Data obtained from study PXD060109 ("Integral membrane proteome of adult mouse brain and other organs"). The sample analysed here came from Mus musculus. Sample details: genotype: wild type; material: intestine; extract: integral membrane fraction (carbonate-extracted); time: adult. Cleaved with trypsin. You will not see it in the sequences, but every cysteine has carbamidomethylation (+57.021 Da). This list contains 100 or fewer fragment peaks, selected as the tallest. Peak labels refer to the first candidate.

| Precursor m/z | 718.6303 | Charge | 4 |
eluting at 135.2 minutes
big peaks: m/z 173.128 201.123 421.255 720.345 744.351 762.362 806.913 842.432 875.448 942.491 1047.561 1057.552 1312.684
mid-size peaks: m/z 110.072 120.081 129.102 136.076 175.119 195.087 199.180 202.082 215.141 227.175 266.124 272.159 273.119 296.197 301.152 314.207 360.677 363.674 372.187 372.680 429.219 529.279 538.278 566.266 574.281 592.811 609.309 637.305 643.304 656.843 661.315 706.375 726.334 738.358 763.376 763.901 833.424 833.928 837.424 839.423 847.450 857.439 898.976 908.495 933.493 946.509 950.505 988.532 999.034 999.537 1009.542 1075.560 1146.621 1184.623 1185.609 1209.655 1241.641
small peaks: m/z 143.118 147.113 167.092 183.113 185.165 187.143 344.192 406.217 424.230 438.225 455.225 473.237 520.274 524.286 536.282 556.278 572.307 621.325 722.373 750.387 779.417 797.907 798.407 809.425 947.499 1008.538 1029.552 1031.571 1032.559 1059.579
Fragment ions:
mz,ion
175.119,y1 +R
421.255,y3 +FV
536.282,y4 +D
738.358,y5 +W[+15.9949]
837.424,y6 +V
950.505,y7 +L
1047.561,y8 +P
524.286,y8 2+
1184.623,y9 +H
592.811,y9 2+
1241.641,y10 +G
621.325,y10 2+
1312.684,y11 +A
656.843,y11 2+
706.375,y12 2+ +V
806.913,y14 2+ +SN
842.432,y15 2+ +A
898.976,y16 2+ +I
942.491,y17 2+ +S
999.034,y18 2+ +I
372.187,b3 +KQD
473.237,b4 +T
574.281,b5 +T
661.315,b6 +S
762.362,b7 +T
875.448,b8 +I
438.225,b8 2+
988.532,b9 +I
1075.560,b10 +S
538.278,b10 2+
779.417,b22 3+
720.345,y5-H2O
360.677,y5-H2O 2+
933.493,y7-NH3
1029.552,y8-H2O
797.907,y14-H2O 2+
798.407,y14-NH3 2+
833.424,y15-H2O 2+
833.928,y15-NH3 2+
120.081,b2-H2O 2+
455.225,b4-H2O
556.278,b5-H2O
643.304,b6-H2O
744.351,b7-H2O
372.680,b7-H2O 2+
857.439,b8-H2O
429.219,b8-H2O 2+
1057.552,b10-H2O
529.279,b10-H2O 2+
722.373,b14-NH3 2+
1009.542,b20-NH3 2+
344.192,a3
847.450,a8
167.092,internal-GH-CO
173.128,internal-IS-CO
183.113,internal-IS-H2O
187.143,internal-TI-CO
195.087,internal-GH
199.180,internal-II-CO
201.123,internal-IS
202.082,internal-SN
215.141,internal-TI
227.175,internal-II
266.124,internal-AGH
272.159,internal-SIA
273.119,internal-ASN
296.197,internal-IIS-H2O
301.152,internal-SNV
314.207,internal-IIS
110.072,H immonium
999.537,y18 2+ 13C
Best match: KQDTTSTIISIASNVAGHPLVW[+15.9949]DFVR (prob. 0.90)
PTMs: oxidation on W22 | Precursor mass error: -0.2 ppm | Matched intensity: 83% | Precursor neutral mass: 2870.492 Da | Order taken from the database: K1-D3, S13-N14, F24-V25